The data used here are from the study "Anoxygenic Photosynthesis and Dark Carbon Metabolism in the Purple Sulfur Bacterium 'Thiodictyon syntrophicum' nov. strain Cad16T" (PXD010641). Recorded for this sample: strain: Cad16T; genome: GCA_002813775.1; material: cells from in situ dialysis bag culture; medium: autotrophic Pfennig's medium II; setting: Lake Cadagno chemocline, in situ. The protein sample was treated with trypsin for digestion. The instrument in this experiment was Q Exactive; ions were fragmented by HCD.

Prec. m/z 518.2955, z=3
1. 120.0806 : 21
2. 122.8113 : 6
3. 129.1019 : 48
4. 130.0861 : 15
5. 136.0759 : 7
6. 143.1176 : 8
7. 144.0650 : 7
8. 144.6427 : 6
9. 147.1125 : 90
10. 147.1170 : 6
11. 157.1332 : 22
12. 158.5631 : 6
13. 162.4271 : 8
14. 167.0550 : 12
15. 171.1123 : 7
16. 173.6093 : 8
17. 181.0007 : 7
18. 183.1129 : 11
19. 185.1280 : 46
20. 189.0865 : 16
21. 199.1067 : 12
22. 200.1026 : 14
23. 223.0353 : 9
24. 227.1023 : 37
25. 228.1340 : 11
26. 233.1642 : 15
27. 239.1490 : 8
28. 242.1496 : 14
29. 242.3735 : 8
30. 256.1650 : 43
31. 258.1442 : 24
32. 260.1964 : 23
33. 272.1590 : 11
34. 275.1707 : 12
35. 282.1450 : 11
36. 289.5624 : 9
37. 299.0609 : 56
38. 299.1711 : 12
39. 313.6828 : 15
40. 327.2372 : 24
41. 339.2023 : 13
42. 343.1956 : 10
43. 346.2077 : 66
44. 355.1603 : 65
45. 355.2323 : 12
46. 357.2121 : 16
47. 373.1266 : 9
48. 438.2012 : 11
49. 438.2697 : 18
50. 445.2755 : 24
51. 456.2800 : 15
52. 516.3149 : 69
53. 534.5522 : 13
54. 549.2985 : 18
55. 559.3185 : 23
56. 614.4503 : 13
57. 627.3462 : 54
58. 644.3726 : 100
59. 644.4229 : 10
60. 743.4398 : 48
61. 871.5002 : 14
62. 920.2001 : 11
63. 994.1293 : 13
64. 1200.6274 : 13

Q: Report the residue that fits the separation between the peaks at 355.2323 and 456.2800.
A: Taking the difference yields 101.0477, in agreement with threonine (T), residue mass 101.0477.

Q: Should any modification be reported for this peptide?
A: No, none to report.

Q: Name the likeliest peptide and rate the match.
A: {"LAAVTPEQVQAVAQK": "high"}

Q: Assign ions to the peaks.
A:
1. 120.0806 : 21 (?)
2. 122.8113 : 6 (?)
3. 129.1019 : 48 (y1-H2O)
4. 130.0861 : 15 (y1-NH3)
5. 136.0759 : 7 (?)
6. 143.1176 : 8 (internal AV-CO)
7. 144.0650 : 7 (?)
8. 144.6427 : 6 (?)
9. 147.1125 : 90 (y1)
10. 147.1170 : 6 (?)
11. 157.1332 : 22 (a2)
12. 158.5631 : 6 (?)
13. 162.4271 : 8 (?)
14. 167.0550 : 12 (?)
15. 171.1123 : 7 (internal AV)
16. 173.6093 : 8 (y3(2+))
17. 181.0007 : 7 (?)
18. 183.1129 : 11 (?)
19. 185.1280 : 46 (b2)
20. 189.0865 : 16 (?)
21. 199.1067 : 12 (internal TP)
22. 200.1026 : 14 (internal QA)
23. 223.0353 : 9 (?)
24. 227.1023 : 37 (internal PE)
25. 228.1340 : 11 (internal QV)
26. 233.1642 : 15 (?)
27. 239.1490 : 8 (?)
28. 242.1496 : 14 (internal AAV)
29. 242.3735 : 8 (?)
30. 256.1650 : 43 (b3)
31. 258.1442 : 24 (y2-NH3)
32. 260.1964 : 23 (?)
33. 272.1590 : 11 (internal AVT)
34. 275.1707 : 12 (y2)
35. 282.1450 : 11 (?)
36. 289.5624 : 9 (?)
37. 299.0609 : 56 (?)
38. 299.1711 : 12 (internal VQA)
39. 313.6828 : 15 (?)
40. 327.2372 : 24 (a4)
41. 339.2023 : 13 (?)
42. 343.1956 : 10 (internal AAVT)
43. 346.2077 : 66 (y3)
44. 355.1603 : 65 (internal PEQ)
45. 355.2323 : 12 (b4)
46. 357.2121 : 16 (?)
47. 373.1266 : 9 (?)
48. 438.2012 : 11 (?)
49. 438.2697 : 18 (b5-H2O)
50. 445.2755 : 24 (y4)
51. 456.2800 : 15 (b5)
52. 516.3149 : 69 (y5)
53. 534.5522 : 13 (?)
54. 549.2985 : 18 (y10(2+))
55. 559.3185 : 23 (?)
56. 614.4503 : 13 (?)
57. 627.3462 : 54 (y6-NH3)
58. 644.3726 : 100 (y6)
59. 644.4229 : 10 (?)
60. 743.4398 : 48 (y7)
61. 871.5002 : 14 (y8)
62. 920.2001 : 11 (?)
63. 994.1293 : 13 (?)
64. 1200.6274 : 13 (?)

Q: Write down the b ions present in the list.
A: b2, b3, b4 and b5.

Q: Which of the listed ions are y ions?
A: y1, y2, y3, y4, y5, y6, y7, y8 and y10.